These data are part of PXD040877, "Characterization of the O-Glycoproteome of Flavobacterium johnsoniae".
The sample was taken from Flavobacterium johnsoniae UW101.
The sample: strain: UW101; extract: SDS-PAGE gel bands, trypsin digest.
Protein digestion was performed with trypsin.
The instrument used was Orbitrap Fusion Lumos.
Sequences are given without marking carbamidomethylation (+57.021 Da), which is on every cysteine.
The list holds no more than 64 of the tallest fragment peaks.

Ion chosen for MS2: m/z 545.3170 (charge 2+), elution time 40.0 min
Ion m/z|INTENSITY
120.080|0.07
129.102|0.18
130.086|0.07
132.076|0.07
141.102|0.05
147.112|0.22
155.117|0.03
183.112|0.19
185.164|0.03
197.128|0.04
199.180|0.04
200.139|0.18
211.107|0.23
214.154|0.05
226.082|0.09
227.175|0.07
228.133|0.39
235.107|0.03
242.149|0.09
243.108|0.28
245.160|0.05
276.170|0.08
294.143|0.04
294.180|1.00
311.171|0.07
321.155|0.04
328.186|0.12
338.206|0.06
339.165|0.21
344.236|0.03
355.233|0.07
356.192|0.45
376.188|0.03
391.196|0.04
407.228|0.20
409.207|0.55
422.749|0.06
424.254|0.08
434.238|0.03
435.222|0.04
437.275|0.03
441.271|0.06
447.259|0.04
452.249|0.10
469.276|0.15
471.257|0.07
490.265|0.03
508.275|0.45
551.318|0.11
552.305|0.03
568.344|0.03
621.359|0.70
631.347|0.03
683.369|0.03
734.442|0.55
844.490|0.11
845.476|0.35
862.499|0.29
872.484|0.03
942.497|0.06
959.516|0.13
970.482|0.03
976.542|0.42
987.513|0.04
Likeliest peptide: INQLLVDFK (0.99)
Molecular formula: C51H84N12O14
Monoisotopic mass: 1088.6230 Da
Mass error: -3.3 ppm
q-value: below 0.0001
Protein: AsmA family protein (Fjoh_1548, A5FJN3)
Location: 247-255
Organism: Flavobacterium johnsoniae
Identified fragments: 147.112 y1; 294.180 y2; 409.207 y3; 508.275 y4; 621.359 y5; 734.442 y6; 862.499 y7; 976.542 y8; 228.133 b2; 356.192 b3; 469.276 b4; 129.102 y1-H2O; 130.086 y1-NH3; 276.170 y2-H2O; 391.196 y3-H2O; 490.265 y4-H2O; 844.490 y7-H2O; 845.476 y7-NH3; 422.749 y7-H2O^2; 959.516 y8-NH3; 211.107 b2-NH3; 339.165 b3-NH3; 452.249 b4-NH3; 200.139 a2; 199.180 internal-LL-CO; 214.154 internal-QL-CO; 227.175 internal-LL; 242.149 internal-QL; 243.108 internal-NQ; 328.186 internal-LVD; 355.233 internal-QLL; 441.271 internal-LLVD; 120.080 imm. F